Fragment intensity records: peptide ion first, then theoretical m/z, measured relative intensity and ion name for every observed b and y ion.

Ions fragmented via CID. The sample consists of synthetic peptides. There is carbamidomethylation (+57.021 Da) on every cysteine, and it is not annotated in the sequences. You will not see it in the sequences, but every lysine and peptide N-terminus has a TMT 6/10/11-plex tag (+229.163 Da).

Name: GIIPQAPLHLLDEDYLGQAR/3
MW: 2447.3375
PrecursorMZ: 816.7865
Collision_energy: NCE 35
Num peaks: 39
246.156 2 y2
287.192 3 b1
374.215 2 y3
400.276 13 b2
431.236 10 y4
513.360 44 b3
544.320 10 y5
578.856 100 b9++
590.286 2 y10++
610.413 3 b4
635.398 46 b10++
646.828 2 y11++
691.940 16 b11++
707.383 46 y6
715.357 30 y12++
738.471 43 b5
749.453 62 b12++
771.899 10 y13++
809.508 16 b6
822.410 7 y7
855.944 8 y15++
871.488 44 b14++
951.453 33 y8
953.020 18 b15++
968.500 8 y17++
1009.562 13 b16++
1019.645 46 b8
1025.042 2 y18++
1038.072 5 b17++
1066.480 39 y9
1081.584 2 y19++
1102.102 8 b18++
1137.620 5 b19++
1156.704 3 b9
1179.564 54 y10
1292.648 26 y11
1429.707 5 y12
1542.791 2 y13
1639.844 3 y14

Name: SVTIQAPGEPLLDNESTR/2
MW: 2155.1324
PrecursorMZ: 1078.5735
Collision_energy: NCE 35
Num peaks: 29
317.202 3 b1
363.199 3 y3
416.271 12 b2
517.318 21 b3
606.284 46 y5
630.402 23 b4
721.311 7 y6
758.461 59 b5
829.498 71 b6
834.395 6 y7
926.551 1 b7
947.479 2 y8
983.572 2 b8
1044.532 47 y9
1112.615 28 b9
1173.575 3 y10
1230.596 8 y11
1322.752 3 b11
1327.649 100 y12
1398.686 31 y13
1435.836 4 b12
1526.745 13 y14
1550.863 27 b13
1639.829 8 y15
1664.906 1 b14
1740.876 13 y16
1793.948 3 b15
1839.945 2 y17
1982.028 2 b17

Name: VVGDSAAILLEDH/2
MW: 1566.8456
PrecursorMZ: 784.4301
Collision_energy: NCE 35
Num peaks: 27
271.104 16 y2
329.239 13 b1
370.203 4 y6++
400.146 19 y3
428.307 9 b2
441.240 1 y8++
485.328 4 b3
513.230 55 y4
570.780 3 y11++
600.355 51 b4
620.314 4 y12++
626.314 40 y5
687.387 10 b5
739.398 17 y6
758.425 32 b6
810.436 5 y7
829.462 85 b7
881.473 3 y8
942.546 100 b8
968.505 26 y9
1055.630 77 b9
1083.532 3 y10
1140.553 12 y11
1168.714 41 b10
1239.622 16 y12
1297.756 35 b11
1412.783 93 b12

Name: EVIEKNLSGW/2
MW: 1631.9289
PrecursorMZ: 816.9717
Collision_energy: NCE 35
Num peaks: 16
359.213 35 b1
458.281 31 b2
529.337 22 b5++
571.365 23 b3
586.358 89 b6++
642.900 87 b7++
686.416 100 b8++
700.408 38 b4
714.927 48 b9++
933.536 37 y6
1057.666 6 b5
1062.578 27 y7
1171.709 4 b6
1175.662 27 y8
1274.731 25 y9
1284.793 2 b7

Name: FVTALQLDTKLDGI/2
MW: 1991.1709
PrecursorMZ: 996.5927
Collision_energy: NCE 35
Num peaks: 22
377.239 4 b1
476.307 7 b2
577.355 7 b3
648.392 10 b4
761.476 12 b5
774.492 6 y5
788.479 18 b10++
808.477 7 y13++
845.021 15 b11++
875.540 20 y6
889.534 13 b6
902.535 100 b12++
931.045 15 b13++
1002.619 2 b7
1103.651 7 y8
1117.646 18 b8
1218.693 2 b9
1231.710 7 y9
1344.794 7 y10
1415.831 5 y11
1516.878 8 y12
1615.947 3 y13

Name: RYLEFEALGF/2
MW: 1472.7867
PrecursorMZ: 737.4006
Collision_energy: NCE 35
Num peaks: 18
223.108 2 y2
336.192 2 y3
386.271 2 b1
469.768 5 b5++
534.290 56 b6++
536.271 1 y5
549.335 2 b2
569.808 100 b7++
626.350 83 b8++
654.861 90 b9++
662.419 4 b3
683.340 2 y6
791.461 9 b4
938.530 4 b5
1067.572 12 b6
1138.609 22 b7
1251.693 7 b8
1308.715 3 b9

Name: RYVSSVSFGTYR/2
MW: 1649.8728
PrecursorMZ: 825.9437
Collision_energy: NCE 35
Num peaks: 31
338.182 5 y2
365.680 1 y6++
386.271 33 b1
415.214 1 y7++
439.230 4 y3
458.730 1 y8++
461.271 8 b6++
496.251 12 y4
502.246 3 y9++
504.787 12 b7++
549.335 9 b2
578.322 12 b8++
606.832 29 b9++
633.312 3 y11++
643.320 27 y5
648.403 29 b3
657.356 42 b10++
730.352 35 y6
735.435 9 b4
738.888 76 b11++
829.420 3 y7
916.452 13 y8
921.536 17 b6
1003.484 27 y9
1008.568 14 b7
1102.553 31 y10
1155.636 13 b8
1212.657 13 b9
1265.616 100 y11
1313.705 15 b10
1476.768 58 b11

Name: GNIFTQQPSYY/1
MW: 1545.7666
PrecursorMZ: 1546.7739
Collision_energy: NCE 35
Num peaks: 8
514.319 7 b3
661.387 15 b4
762.435 13 b5
890.493 33 b6
1018.552 100 b7
1115.605 2 b8
1202.637 10 b9
1365.700 25 b10

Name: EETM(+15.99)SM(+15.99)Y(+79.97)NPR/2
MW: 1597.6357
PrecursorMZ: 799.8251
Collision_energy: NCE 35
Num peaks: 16
272.172 4 y2
359.213 6 b1
386.215 1 y3
488.255 9 b2
505.677 2 y7++
556.201 2 y8++
589.303 2 b3
629.244 2 y4
736.339 100 b4
776.280 6 y5
863.312 3 y6
970.406 1 b6
1111.395 4 y8
1240.437 1 y9
1327.479 3 b8
1424.531 1 b9

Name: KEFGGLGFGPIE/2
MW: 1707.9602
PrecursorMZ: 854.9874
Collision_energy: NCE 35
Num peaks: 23
358.197 5 y3
415.219 4 y4
545.837 9 b6++
562.287 3 y5
574.347 20 b7++
587.428 5 b1
619.309 3 y6
647.882 24 b8++
676.392 42 b9++
716.471 8 b2
724.919 18 b10++
732.393 17 y7
781.461 100 b11++
789.414 8 y8
863.539 2 b3
920.561 4 b4
977.582 6 b5
993.504 3 y10
1090.666 11 b6
1122.547 2 y11
1147.688 9 b7
1294.756 8 b8
1351.777 9 b9

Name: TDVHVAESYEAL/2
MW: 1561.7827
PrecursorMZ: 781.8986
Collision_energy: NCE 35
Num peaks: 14
426.742 3 b6++
446.245 8 b2
491.264 7 b7++
534.780 12 b8++
545.313 4 b3
616.793 4 y11++
680.833 100 b10++
682.372 28 b4
716.351 92 b11++
852.478 7 b6
981.520 8 b7
1018.484 1 y9
1068.552 3 b8
1117.552 2 y10

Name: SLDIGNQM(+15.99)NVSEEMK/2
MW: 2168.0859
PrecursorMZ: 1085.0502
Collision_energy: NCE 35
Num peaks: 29
317.202 1 b1
376.276 10 y1
430.286 7 b2
507.316 24 y2
545.313 100 b3
636.359 18 y3
658.397 14 b4
715.419 7 b5
756.355 3 y11++
765.401 9 y4
829.462 15 b6
852.433 31 y5
951.502 11 y6
957.520 14 b7
1065.545 9 y7
1104.556 4 b8
1212.580 13 y8
1218.599 6 b9
1317.667 14 b10
1340.639 11 y9
1404.699 5 b11
1454.682 5 y10
1511.703 21 y11
1533.742 12 b12
1624.787 49 y12
1662.784 10 b13
1739.814 5 y13
1793.825 7 b14
1852.898 4 y14